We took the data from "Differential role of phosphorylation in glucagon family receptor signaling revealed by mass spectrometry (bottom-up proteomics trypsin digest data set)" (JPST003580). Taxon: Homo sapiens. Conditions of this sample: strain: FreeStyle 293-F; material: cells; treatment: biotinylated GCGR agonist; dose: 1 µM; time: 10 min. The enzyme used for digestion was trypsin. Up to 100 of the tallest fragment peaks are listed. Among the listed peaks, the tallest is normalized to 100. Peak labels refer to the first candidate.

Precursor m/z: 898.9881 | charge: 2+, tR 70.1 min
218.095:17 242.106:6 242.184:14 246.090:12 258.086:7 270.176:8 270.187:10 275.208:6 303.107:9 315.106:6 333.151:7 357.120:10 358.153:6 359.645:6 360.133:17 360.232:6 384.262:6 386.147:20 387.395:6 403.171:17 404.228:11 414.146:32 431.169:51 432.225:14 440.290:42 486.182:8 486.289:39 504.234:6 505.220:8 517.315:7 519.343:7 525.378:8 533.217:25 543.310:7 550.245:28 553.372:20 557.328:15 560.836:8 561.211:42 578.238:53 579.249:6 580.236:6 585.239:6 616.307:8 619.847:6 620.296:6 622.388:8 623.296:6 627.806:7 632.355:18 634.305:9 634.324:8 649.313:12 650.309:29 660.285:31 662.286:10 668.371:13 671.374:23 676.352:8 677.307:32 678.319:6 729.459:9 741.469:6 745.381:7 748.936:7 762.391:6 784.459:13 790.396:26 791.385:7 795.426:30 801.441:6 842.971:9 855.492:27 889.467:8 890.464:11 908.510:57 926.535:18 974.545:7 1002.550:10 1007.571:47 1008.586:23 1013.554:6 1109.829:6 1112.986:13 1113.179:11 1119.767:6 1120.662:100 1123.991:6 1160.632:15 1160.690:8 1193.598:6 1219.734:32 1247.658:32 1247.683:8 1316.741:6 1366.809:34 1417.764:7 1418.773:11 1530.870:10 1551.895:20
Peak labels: [(275.208, "y2 +KK"), (632.355, "y5 +DEI"), (795.426, "y6 +Y"), (908.510, "y7 +L"), (1007.571, "y8 +V"), (1120.662, "y9 +L"), (560.836, "y9^2+"), (1219.734, "y10 +V"), (1366.809, "y11 +F"), (1551.895, "y14 +GGA"), (246.090, "b2 +(+57.02)-GM"), (303.107, "b3 +G"), (360.133, "b4 +G"), (431.169, "b5 +A"), (578.238, "b6 +F"), (677.307, "b7 +V"), (790.396, "b8 +L"), (889.467, "b9 +V"), (1002.550, "b10 +L"), (218.095, "a2"), (550.245, "a6"), (649.313, "a7"), (974.545, "a10"), (890.464, "prec-NH3^2+")]
Sequence: (+57.02)-GMGGAFVLVLYDEIKK
Confidence: 35%
Not ruled out: (+57.02)-GMGGAFVLVLYDELKK 35%
Mass alone cannot separate the I and L versions.
Neutral mass: 1795.962 Da